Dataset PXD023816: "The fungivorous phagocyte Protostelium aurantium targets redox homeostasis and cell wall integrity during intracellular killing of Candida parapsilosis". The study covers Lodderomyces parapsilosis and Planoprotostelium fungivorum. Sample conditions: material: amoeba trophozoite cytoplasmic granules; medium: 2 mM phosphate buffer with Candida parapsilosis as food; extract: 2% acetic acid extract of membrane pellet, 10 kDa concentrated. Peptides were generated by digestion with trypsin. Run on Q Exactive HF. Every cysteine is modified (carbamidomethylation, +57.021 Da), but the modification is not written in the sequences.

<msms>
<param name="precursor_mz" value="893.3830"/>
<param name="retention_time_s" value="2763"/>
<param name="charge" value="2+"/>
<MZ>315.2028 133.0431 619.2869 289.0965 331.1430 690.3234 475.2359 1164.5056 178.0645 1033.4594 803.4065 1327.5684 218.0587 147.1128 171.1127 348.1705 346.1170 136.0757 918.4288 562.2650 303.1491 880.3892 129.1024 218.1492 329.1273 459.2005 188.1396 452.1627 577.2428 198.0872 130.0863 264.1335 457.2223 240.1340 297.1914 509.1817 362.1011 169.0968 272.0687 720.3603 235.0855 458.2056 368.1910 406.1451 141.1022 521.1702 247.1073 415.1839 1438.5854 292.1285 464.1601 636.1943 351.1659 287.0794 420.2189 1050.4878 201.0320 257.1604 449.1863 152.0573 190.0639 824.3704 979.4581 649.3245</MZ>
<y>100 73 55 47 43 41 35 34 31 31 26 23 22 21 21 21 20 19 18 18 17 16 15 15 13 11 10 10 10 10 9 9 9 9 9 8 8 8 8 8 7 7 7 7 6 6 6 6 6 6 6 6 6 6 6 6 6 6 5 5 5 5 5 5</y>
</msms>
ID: LGCQYMDDLAGSCPAK
Estimated probability: 99%
Modifications: only the fixed ones
Elemental formula: C73H116N20O26S3
Theoretical neutral mass: 1784.7532 Da
Precursor mass error: -1.0 ppm
Cleavages seen: 14 of 15
Protein: VWFA domain-containing protein (PROFUN_06232, A0A2P6NE45)
Position in protein: 524-539
Protein's organism: Planoprotostelium fungivorum
Neutral mass: 1784.751 Da
Residues the ladder does not order: L1-G2
Assignments: y3 (315.2028); imm. C(cam) (133.0431); y6 (619.2869); CQ internal (289.0965); b3 (331.1430); y7 (690.3234); y4 (475.2359); y11 (1164.5056); y10 (1033.4594); y8 (803.4065); y12 (1327.5684); GC internal (218.0587); y1 (147.1128); b2 (171.1127); GCQ internal (346.1170); imm. Y (136.0757); y9 (918.4288); y5 (562.2650); a3 (303.1491); y1-H2O (129.1024); y2 (218.1492); CPA internal (329.1273); b4 (459.2005); CQY internal (452.1627); y1-NH3 (130.0863); y4-H2O (457.2223); y3-H2O (297.1914); GCQY internal (509.1817); MDD internal (362.1011); PA internal (169.0968); y4-NH3 (458.2056); PA-CO internal (141.1022); DDLA internal (415.1839); y13-NH3 (1438.5854); GC-CO internal (190.0639)
Likely also present: AGYRDGFGASGSCEVDAVCATQSGTR, charge 3, m/z 893.72; its peaks: b3 (292.1285); y4 (420.2189); y6 (649.3245); y7 (720.3603); b8 (824.3704); y8 (880.3892); y9 (979.4581)